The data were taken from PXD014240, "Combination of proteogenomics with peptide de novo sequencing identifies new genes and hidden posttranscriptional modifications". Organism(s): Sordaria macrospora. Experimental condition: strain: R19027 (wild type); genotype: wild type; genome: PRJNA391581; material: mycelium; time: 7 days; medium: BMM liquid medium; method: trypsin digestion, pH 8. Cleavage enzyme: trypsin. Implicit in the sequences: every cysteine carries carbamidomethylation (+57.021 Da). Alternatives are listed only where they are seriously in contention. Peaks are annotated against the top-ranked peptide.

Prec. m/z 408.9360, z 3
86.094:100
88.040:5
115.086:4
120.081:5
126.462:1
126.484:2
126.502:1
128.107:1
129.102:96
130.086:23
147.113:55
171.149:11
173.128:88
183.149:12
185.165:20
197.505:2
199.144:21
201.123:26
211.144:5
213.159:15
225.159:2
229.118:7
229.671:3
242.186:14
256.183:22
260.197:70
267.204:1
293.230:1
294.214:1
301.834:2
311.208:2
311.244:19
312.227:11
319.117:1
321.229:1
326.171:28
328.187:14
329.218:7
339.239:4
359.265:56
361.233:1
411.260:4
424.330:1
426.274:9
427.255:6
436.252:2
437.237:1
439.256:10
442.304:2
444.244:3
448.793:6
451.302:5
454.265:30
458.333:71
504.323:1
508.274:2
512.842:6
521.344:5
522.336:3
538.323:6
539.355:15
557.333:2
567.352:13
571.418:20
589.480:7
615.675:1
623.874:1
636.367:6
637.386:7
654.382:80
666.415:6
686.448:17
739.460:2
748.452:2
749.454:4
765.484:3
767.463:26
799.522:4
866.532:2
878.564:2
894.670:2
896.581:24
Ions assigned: y1 (147.11) | y2 (260.20) | y3 (359.27) | y4 (458.33) | y4++ (229.67) | y5 (571.42) | y6 (686.45) | y7 (799.52) | y8 (896.58) | y8++ (448.79) | y9++ (512.84) | b2 (201.12) | b3 (329.22) | b4 (426.27) | b5 (539.36) | b6 (654.38) | b7 (767.46) | b8 (866.53) | y1-H2O (129.10) | y1-NH3 (130.09) | y2-H2O (242.19) | y8-H2O (878.56) | y9-NH3++ (504.32) | b3-H2O (311.21) | b5-H2O (521.34) | b6-H2O (636.37) | b7-H2O (749.45) | a2 (173.13) | internal VV-CO (171.15) | internal PI-CO (183.15) | internal IV-CO (185.17) | internal VV (199.14) | internal PI (211.14) | internal IV (213.16) | internal ID (229.12) | internal IVV (312.23) | internal PID (326.17) | internal DIV (328.19) | internal LKP (339.24) | internal DIVV (427.26) | internal PIDI (439.26) | internal KPID (454.27) | internal PIDIV (538.32) | imm(L/I) (86.09) | imm(D) (88.04)
Peptide call: SLKPIDIVVLK (99%)
Modified residues: none
Elemental formula: C58H105N13O15
Calculated mass: 1223.7853 Da
Error: +0.7 ppm
Bond coverage: 9 of 10
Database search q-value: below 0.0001
Protein match: Septin-type G domain-containing protein (SMACR_07250, A0A8S8ZL70)
Species: Sordaria macrospora
Precursor neutral mass: 1223.786 Da
Specificity: one end was not made by the enzyme
Order not shown by the fragments: S1-L2